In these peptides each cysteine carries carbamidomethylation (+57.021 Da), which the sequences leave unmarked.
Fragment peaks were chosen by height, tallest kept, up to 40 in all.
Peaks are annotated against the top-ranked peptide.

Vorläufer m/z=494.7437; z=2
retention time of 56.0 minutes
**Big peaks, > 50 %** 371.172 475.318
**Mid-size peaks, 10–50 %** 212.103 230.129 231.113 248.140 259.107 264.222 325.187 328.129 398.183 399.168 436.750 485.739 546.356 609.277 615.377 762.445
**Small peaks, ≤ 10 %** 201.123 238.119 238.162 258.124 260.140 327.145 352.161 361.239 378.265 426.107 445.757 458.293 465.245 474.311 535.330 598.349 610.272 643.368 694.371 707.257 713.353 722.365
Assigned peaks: y2+ (264.222), y3+ (378.265), y4+ (475.318), y4++ (238.162), y5+ (546.356), y6+ (713.353), y3-NH3+ (361.239), y4-NH3+ (458.293), y6-H3PO4+ (615.377), y7-H3PO4+ (762.445), b2-H2O+ (258.124), b2-NH3+ (259.107), b3-NH3+ (426.107), b6-H2O+ (707.257), a2+ (248.140), prec-H3PO4++ (445.757), prec-H2O++ (485.739), int(PN) (212.103), int(PNL) (325.187)
Proposed sequence: QFS[+79.9663]APNLK[+4.0251]
Match probability: 99%
Monoisotopic mass: 987.4729 Da | Mass error: -0.0 ppm | Explained intensity: 51% | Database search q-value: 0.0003 | From protein: Isoform 3 of Kinesin-like protein KIF1B (KIF1B, O60333-3) | Protein positions: 1139-1146 | Neutral mass: 987.473 Da | Residues the ladder does not order: Q1-F2, L7-K8

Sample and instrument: The biological material was derived from Homo sapiens. Experimental condition: strain: Jurkat (CD22BBz CAR clone) co-incubated with NALM6; material: cells; time: 15 min co-incubation; extract: phosphopeptides (TiO2 and Fe-NTA enrichment); fraction: high pH fraction 6. Enzyme: trypsin. Spectra were recorded on Q Exactive HF-X using HCD fragmentation.